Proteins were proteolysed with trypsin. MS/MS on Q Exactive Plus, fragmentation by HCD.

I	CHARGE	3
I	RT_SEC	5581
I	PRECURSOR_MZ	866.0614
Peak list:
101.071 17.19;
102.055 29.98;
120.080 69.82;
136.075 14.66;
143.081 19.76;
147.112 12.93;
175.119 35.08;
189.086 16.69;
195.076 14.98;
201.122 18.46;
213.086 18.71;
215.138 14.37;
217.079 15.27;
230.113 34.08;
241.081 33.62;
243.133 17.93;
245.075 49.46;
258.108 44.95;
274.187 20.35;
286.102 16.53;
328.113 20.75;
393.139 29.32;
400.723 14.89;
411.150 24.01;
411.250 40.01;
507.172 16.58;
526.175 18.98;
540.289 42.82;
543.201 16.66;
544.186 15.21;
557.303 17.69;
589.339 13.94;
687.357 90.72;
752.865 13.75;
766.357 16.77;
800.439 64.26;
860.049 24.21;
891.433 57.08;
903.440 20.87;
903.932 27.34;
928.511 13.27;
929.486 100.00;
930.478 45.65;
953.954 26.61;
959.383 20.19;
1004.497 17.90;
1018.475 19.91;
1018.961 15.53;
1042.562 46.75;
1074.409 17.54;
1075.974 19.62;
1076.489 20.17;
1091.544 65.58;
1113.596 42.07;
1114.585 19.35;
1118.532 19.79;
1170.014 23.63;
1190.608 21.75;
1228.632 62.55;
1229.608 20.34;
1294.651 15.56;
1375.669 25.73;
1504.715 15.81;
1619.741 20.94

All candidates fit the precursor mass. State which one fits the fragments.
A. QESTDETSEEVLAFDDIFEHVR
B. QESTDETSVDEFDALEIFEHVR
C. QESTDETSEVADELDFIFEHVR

B, that is, QESTDETSVDEFDALEIFEHVR. Ion types: b and y; matched: 12 for A, 20 for B and 12 for C.

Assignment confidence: very strong
Matched peaks: y7 (929.49), y5 (687.36), F immonium (120.08), y6 (800.44), y10 (1228.63), int(DE) (245.08), y8 (1042.56), b2 (258.11), y4 (540.29), y9 (1113.60), y3 (411.25), y1 (175.12), a2 (230.11), b2-NH3 (241.08), E immonium (102.06), y16++ (953.95), precursor-H2O+++ (860.05), y20++ (1170.01), y13 (1619.74), y15++ (903.44), b3-NH3 (328.11), y2 (274.19), b9-H2O (959.38), y17++ (1018.48), int(LE) (243.13), y9++ (557.30), b10-H2O (1074.41), a1 (101.07), int(ST) (189.09), b5-H2O (543.20), int(DEFD) (507.17), y12 (1504.72), int(ES) (217.08), b5-NH3 (544.19), y6++ (400.72), int(LE-CO) (215.14), y12++ (752.87)